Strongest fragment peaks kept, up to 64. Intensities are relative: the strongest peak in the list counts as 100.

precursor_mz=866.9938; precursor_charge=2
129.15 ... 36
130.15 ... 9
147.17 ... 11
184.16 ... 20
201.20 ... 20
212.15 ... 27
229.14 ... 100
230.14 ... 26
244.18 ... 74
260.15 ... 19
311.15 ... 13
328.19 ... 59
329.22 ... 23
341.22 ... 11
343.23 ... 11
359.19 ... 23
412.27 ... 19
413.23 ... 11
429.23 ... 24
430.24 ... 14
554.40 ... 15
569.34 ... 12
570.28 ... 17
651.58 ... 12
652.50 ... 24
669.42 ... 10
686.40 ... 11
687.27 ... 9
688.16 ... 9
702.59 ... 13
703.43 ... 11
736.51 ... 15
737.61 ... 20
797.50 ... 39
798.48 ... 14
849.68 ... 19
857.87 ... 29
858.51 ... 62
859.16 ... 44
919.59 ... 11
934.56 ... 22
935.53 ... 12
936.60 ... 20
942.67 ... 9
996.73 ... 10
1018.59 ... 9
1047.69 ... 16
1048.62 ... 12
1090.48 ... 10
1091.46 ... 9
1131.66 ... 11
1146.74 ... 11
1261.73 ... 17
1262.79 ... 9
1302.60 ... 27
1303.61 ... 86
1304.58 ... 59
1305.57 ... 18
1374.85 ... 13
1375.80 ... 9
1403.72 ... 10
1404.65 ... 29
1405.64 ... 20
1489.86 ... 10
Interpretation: QMVIDVLHPGKATVPK
Estimated confidence: confident
Not ruled out: none
Modifications: none
Calculated monoisotopic mass: 1731.9706 Da
Error: +1.4 ppm
Intensity explained: 35%
Cleavages seen: 11 of 15
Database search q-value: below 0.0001
Observed mass: 1731.973 Da
Order not shown by the fragments: Q1-M2, P9-G10, K11-T13
Fragment assignments:
y1-18 129.15
y1 147.17
y2 244.18
b2 260.15
b3-18 341.22
y3 343.23
b3 359.19
b5-18 569.34
b5-17 570.28
b6-17 669.42
b6 686.40
y14^2 737.61
y8 797.50
y8 iso1 798.48
precursor-18^2 857.87
y9 934.56
y9 iso1 935.53
b8 936.60
y10 1047.69
y10 iso1 1048.62
b10 1090.48
y11 1146.74
y12 1261.73
y12 iso1 1262.79
y13 1374.85
y13 iso1 1375.80
b14 1489.86

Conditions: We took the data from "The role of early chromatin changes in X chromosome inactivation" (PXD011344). Species: Mus musculus. Conditions of this sample: strain: TX1072 female embryonic stem cell line or derived clone; material: embryonic stem cell nuclear extract; extract: anti-FLAG immunoprecipitation, on-bead digest. Protease: trypsin. Spectra were acquired by HCD fragmentation; the instrument was Orbitrap Fusion. Fragment m/z values are accurate only to about 0.5.